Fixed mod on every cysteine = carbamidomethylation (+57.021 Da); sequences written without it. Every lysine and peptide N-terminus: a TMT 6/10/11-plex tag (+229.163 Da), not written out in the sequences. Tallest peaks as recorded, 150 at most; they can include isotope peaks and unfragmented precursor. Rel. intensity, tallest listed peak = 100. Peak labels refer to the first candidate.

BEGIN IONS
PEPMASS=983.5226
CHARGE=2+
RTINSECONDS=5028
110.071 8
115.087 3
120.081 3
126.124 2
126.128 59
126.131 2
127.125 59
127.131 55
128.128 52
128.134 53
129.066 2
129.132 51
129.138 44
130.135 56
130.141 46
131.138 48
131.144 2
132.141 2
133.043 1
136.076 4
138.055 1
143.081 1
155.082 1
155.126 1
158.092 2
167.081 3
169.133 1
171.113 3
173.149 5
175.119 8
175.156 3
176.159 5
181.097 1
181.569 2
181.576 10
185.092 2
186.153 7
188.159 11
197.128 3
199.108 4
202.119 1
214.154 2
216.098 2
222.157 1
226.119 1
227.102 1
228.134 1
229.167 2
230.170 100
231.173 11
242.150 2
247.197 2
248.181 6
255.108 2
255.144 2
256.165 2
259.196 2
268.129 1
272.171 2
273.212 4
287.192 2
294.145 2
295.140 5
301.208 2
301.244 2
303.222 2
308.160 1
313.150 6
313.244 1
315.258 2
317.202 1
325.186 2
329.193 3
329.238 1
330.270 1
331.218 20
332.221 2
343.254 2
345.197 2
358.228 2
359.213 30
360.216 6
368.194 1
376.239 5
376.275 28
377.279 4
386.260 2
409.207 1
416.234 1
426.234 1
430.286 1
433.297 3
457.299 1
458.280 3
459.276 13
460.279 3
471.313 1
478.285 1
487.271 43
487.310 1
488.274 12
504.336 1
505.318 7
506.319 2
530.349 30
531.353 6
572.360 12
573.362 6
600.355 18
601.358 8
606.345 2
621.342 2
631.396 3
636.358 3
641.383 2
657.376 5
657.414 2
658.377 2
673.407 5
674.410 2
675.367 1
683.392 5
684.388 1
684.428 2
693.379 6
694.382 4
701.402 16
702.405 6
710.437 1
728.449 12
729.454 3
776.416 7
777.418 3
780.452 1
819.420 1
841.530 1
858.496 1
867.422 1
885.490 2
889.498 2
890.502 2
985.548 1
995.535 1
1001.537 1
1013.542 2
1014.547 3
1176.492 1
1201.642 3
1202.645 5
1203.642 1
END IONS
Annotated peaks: tag reporter = 126.124, tag reporter = 126.128, tag reporter = 126.131, tag reporter = 127.125, tag reporter = 127.131, tag reporter = 128.128, tag reporter = 128.134, tag reporter = 129.132, tag reporter = 129.138, tag reporter = 130.135, tag reporter = 130.141, tag reporter = 131.138, tag reporter = 131.144, tag reporter iso1 = 132.141, cleaved tag = 230.170, cleaved tag iso1 = 231.173, int PSQ-H2O = 295.140, int PSQ = 313.150, a1 = 331.218, a1 iso1 = 332.221, b1 = 359.213, b1 iso1 = 360.216, y1 = 376.275, y1 iso1 = 377.279, int PSQL = 426.234, a2 = 459.276, a2 iso1 = 460.279, b2 = 487.271, y2-H2O = 487.310, b2 iso1 = 488.274, y2 = 505.318, y2 iso1 = 506.319, a3 = 572.360, a3 iso1 = 573.362, b3 = 600.355, b3 iso1 = 601.358, y3 = 636.358, a4 = 673.407, a4 iso1 = 674.410, y4-H2O = 675.367, b4-H2O = 683.392, y4 = 693.379, y4 iso1 = 694.382, b4 = 701.402, b4 iso1 = 702.405, y5-CH4SO = 776.416, y5-CH4SO iso1 = 777.418, b5-H2O = 780.452, b6 = 885.490, y6-CH4SO = 889.498, y6-CH4SO iso1 = 890.502, a7 = 985.548, b7-H2O = 995.535, b7 = 1013.542, y9-CH4SO = 1201.642
Ranking: {"EQLTPSQLM(+15.99)GMEK": "very high, 99%"}
PTMs: oxidation on M9; Elemental formula: C78[13C]8H146N18[15N]2O27S2; Mass error: -0.5 ppm; Explained intensity: 78%; Bonds covered: 10 of 12; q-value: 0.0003; Source protein: Transcription factor A, mitochondrial (Tfam, P40630); Protein positions: 118-130; Protein's organism: Mus musculus

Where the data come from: Material from Mus musculus was analysed. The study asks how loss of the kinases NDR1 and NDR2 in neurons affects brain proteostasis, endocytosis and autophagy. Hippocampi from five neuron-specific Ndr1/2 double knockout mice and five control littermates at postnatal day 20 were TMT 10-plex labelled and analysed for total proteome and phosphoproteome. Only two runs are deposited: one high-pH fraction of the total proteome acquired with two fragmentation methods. The sample: strain: C57BL/6J background; material: hippocampus; time: postnatal day 20; extract: total proteome (phospho-enrichment flow-through), high-pH reversed-phase fraction; tmt mix: 5 control and 5 Ndr1/2 double knockout hippocampi; fraction: high-pH fraction 4. The enzyme used for digestion was trypsin. Fragmentation: HCD; instrument: Orbitrap Eclipse.